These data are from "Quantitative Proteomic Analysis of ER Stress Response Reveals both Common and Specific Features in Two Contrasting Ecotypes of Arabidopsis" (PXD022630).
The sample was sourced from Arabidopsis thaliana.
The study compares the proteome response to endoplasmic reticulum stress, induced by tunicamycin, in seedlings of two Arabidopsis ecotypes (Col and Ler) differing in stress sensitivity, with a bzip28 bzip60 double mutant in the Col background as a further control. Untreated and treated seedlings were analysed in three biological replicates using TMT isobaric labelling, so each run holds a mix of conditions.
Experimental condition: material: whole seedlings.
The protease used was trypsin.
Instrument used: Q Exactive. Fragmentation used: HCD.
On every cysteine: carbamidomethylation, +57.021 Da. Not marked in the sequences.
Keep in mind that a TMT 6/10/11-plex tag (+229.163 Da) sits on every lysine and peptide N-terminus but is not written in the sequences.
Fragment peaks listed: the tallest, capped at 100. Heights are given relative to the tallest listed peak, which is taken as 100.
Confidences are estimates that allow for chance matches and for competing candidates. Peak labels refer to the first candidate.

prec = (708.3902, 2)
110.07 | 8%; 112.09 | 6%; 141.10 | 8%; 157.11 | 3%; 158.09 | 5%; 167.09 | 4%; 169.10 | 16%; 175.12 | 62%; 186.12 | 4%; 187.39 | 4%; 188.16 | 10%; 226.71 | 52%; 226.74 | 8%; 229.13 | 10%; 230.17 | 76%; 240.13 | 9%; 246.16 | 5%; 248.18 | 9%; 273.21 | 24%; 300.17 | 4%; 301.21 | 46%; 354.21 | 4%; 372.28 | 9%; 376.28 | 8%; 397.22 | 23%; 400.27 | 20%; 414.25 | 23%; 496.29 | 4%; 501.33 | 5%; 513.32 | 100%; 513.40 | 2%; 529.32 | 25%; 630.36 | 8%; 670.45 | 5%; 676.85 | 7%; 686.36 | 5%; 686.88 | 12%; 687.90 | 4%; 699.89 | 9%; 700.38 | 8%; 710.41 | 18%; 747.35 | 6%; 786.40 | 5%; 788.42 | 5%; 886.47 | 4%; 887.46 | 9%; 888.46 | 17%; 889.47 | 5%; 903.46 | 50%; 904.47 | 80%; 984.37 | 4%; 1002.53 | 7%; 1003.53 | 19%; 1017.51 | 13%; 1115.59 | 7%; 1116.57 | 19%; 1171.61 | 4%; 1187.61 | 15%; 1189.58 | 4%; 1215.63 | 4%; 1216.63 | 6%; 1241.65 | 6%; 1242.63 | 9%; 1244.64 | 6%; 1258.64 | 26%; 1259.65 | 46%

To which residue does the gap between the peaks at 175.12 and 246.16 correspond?
The observed gap, 71.04, agrees with the residue mass of alanine (A), 71.04.

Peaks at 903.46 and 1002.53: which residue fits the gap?
gap=99.07; residue=valine (V); residue mass=99.07

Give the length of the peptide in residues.
The peptide has 12 residues.

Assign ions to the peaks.
112.09 imm(R-NH3), 141.10 internal PA-CO, 157.11 y1-H2O, 158.09 y1-NH3, 169.10 internal PA, 175.12 y1, 229.13 y2-NH3, 230.17 intact tag, 240.13 internal PAA, 246.16 y2, 273.21 a1, 300.17 y3-NH3, 301.21 b1, 372.28 a2, 397.22 y4-NH3, 400.27 b2, 414.25 y4, 496.29 y5-NH3, 501.33 a3, 513.32 y5, 529.32 b3, 630.36 b4, 786.40 y8, 887.46 y9, 903.46 b7, 1002.53 b8, 1115.59 y11, 1241.65 b11, 1242.63 b11 M+1

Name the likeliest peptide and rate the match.
AVETTGDVPAAR
Assignment confidence: highly likely, 90%

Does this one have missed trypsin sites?
No.

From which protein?
Thiohydroximate-O-sulfate sulfur/sulfate-lyase (nitrile-forming) NSP5 (NSP5, Q93XW5), residues 211 to 222 (shared; other genes: 2).

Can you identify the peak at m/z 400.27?
The peak at m/z 400.27 is b2: the first 2 residues (AV), charge 1+.

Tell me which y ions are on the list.
y1, y2, y4, y5, y8, y9 and y11.